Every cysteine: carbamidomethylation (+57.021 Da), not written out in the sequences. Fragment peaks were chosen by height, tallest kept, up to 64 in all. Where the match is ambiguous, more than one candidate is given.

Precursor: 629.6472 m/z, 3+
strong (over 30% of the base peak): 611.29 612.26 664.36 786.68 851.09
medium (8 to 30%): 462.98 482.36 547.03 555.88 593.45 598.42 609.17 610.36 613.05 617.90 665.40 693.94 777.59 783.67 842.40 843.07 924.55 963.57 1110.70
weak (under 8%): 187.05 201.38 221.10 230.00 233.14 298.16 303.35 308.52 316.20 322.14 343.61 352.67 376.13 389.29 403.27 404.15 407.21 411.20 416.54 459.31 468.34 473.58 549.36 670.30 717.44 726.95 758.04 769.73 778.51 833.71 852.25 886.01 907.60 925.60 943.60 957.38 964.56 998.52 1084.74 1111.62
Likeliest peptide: DAEGQDVLLFIDNIFR with a sodium ion in place of a proton (+21.982 Da); the site is not settled
Chance of being right: 0.90
Alternative assignments: none found
Precursor neutral mass: 1885.920 Da
Fragment assignments: b2+ (187.05) | b3+ (316.20) | y2+ (322.14) | y6++ (389.29) | y7++ (462.98) | b9++ (482.36) | b10-H2O++ (547.03) | y4+ (549.36) | b10++ (555.88) | a6+ (610.36) | y5+ (664.36) | y5+ isotope (665.40) | y11++ (693.94) | b13++ (726.95) | y12++ (758.04) | y6+ (777.59) | y6+ isotope (778.51) | b14++ (783.67) | y13++ (786.68) | y14++ (851.09) | y7-NH3+ (907.60) | y7+ (924.55) | y7+ isotope (925.60) | b9+ (963.57) | b9+ isotope (964.56) | b10+ (1110.70) | b10+ isotope (1111.62)

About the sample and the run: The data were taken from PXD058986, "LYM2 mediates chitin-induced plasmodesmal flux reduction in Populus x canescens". The sample material stems from Populus tremula x Populus alba. Conditions of this sample: strain: INRA 717-1B4; material: leaf; extract: chitin bead affinity pull-down, SDS-PAGE gel slice in-gel tryptic digest. Digestion of the proteins employed trypsin. Which instrument? LTQ Orbitrap Velos. Expect fragment mass errors of up to 0.5 m/z.